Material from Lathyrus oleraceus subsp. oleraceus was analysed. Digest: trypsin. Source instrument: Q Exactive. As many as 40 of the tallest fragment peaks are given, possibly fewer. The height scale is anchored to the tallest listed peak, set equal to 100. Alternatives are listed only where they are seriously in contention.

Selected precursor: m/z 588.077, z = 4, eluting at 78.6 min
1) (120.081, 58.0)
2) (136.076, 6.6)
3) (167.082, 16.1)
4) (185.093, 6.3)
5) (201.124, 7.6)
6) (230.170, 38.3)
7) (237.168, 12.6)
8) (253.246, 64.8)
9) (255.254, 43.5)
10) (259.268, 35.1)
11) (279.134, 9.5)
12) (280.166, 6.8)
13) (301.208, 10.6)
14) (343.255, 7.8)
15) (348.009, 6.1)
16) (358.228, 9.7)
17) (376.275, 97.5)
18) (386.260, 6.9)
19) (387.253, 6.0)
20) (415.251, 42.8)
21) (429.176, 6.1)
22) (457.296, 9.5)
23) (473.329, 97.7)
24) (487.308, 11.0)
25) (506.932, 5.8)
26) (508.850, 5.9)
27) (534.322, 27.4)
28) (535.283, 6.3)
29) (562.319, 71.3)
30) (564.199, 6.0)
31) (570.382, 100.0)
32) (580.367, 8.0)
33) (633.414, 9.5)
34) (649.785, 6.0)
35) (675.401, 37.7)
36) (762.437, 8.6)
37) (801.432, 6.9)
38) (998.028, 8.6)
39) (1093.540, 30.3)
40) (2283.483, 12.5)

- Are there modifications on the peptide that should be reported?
  Yes. Reportable: a TMT 6/10/11-plex tag on the N-terminus and a TMT 6/10/11-plex tag on K17.

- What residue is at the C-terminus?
  K = lysine.

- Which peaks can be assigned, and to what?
  376.275: y1 +K(tmt), 473.329: y2 +P, 237.168: y2^2, 570.382: y3 +P, 301.208: b1 +(tmt)-A, 415.251: b2 +N, 562.319: b3 +F, 675.401: b4 +L, 762.437: b5 +S, 1093.540: b8 +SED, 387.253: a2, 534.322: a3, 167.082: PS-H2O internal, 185.093: PS internal, 201.124: LS internal, 120.081: imm F, 230.170: intact tag

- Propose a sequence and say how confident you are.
  - (tmt)-ANFLSSEDFEPSLIPPK(tmt) (almost certain, 99%)

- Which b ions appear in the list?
  b1, b2, b3, b4, b5 and b8.

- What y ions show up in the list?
  y1, y2 and y3.

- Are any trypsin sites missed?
  No missed sites.